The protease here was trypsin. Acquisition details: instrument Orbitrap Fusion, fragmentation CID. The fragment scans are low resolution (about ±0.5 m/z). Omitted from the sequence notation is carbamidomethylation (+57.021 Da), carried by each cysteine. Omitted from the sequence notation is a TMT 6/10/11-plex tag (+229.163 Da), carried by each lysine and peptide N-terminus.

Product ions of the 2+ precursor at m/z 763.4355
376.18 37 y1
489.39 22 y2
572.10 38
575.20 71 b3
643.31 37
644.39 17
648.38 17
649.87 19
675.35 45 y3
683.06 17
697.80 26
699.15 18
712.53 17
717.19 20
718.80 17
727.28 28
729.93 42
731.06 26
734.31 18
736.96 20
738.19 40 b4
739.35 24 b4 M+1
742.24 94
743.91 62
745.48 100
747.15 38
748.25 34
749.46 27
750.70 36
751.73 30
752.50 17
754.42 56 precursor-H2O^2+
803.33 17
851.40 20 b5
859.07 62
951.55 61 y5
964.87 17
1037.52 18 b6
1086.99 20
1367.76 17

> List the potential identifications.
  TEDYLWLK (prob. 0.99)